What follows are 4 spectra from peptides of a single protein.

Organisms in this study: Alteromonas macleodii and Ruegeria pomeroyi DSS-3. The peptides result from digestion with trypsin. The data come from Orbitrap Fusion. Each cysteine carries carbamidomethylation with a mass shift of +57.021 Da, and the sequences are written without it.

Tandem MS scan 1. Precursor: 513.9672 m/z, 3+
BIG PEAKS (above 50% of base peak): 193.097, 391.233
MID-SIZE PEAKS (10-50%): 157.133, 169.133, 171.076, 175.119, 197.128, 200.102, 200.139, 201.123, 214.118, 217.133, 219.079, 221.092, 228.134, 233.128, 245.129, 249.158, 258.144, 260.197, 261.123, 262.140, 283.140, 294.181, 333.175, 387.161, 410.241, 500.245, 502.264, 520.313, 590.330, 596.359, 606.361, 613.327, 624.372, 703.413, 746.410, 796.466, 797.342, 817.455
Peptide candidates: {"EKGLPVVNIAQPFK": 0.99}
Fragment annotation:
* 294.18 = y2
* 391.23 = y3
* 590.33 = y5
* 703.41 = y6
* 817.46 = y7
* 258.14 = b2
* 624.37 = b6
* 502.26 = y4-NH3
* 410.24 = b4-H2O
* 606.36 = b6-H2O

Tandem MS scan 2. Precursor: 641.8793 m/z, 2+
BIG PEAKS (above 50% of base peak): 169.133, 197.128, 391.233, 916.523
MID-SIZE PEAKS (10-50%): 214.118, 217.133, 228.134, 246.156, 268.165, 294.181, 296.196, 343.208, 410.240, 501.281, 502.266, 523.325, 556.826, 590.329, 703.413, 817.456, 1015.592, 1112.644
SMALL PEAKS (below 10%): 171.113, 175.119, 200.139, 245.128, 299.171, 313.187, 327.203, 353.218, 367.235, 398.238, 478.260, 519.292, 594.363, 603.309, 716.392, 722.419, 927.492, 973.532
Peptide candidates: {"GLPVVNIAQPFK": 0.99}
Fragment annotation:
* 294.18 = y2
* 391.23 = y3
* 519.29 = y4
* 590.33 = y5
* 703.41 = y6
* 817.46 = y7
* 916.52 = y8
* 1015.59 = y9
* 1112.64 = y10
* 556.83 = y10^2
* 171.11 = b2
* 268.17 = b3
* 367.24 = b4
* 501.28 = y4-H2O
* 502.27 = y4-NH3
* 169.13 = internal-PV-CO
* 197.13 = internal-PV
* 200.14 = internal-NI-CO
* 214.12 = internal-VN
* 217.13 = internal-PF-CO
* 228.13 = internal-NI
* 245.13 = internal-PF
* 296.20 = internal-PVV
* 299.17 = internal-NIA
* 313.19 = internal-VVN
* 327.20 = internal-VNI
* 398.24 = internal-VNIA
* 410.24 = internal-PVVN
* 523.33 = internal-PVVNI
* 594.36 = internal-PVVNIA

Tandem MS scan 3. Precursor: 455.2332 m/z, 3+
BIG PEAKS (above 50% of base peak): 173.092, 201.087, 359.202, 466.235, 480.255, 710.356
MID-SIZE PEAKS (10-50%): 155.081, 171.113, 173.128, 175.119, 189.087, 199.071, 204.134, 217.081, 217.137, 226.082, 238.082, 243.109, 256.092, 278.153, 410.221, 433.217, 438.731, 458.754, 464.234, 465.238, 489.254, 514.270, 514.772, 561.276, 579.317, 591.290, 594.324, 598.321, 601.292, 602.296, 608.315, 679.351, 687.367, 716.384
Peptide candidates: {"DTGITGPQDFKGK": 0.99}
Fragment annotation:
* 204.13 = y2
* 594.32 = y5
* 410.22 = y7^2
* 438.73 = y8^2
* 489.25 = y9^2
* 217.08 = b2
* 480.26 = y9-H2O^2
* 199.07 = b2-H2O
* 256.09 = b3-H2O
* 189.09 = a2

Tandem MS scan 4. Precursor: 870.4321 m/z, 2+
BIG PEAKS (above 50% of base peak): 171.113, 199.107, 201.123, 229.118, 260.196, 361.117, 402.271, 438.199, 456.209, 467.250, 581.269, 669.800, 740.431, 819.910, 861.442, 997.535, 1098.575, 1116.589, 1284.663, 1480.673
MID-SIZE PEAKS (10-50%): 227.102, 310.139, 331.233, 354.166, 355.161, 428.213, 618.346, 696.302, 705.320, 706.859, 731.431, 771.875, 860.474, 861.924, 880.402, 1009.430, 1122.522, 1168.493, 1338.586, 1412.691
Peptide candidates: {"TPEGAWTHEITDAALK": 0.99}
Fragment annotation:
* 260.20 = y2
* 331.23 = y3
* 402.27 = y4
* 618.35 = y6
* 731.43 = y7
* 860.47 = y8
* 997.54 = y9
* 1098.58 = y10
* 1284.66 = y11
* 706.86 = y13^2
* 819.91 = y15^2
* 199.11 = b2
* 456.21 = b5
* 880.40 = b8
* 1009.43 = b9
* 1122.52 = b10
* 1338.59 = b12
* 669.80 = b12^2
* 705.32 = b13^2
* 1480.67 = b14
* 310.14 = b3-H2O
* 438.20 = b5-H2O
* 171.11 = a2
* 428.21 = a5
* 861.92 = parent-NH3^2
* 227.10 = internal-PE
* 355.16 = internal-PEGA

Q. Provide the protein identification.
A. Thiamine pyrimidine synthase (SPO1788, Q5LSI0, Ruegeria pomeroyi).

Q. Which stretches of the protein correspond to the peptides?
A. EKGLPVVNIAQPFK (127-140), GLPVVNIAQPFK (129-140), DTGITGPQDFKGK (151-163), TPEGAWTHEITDAALK (349-364).

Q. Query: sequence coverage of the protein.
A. The coverage comes to 43 of 364 residues, or 12%.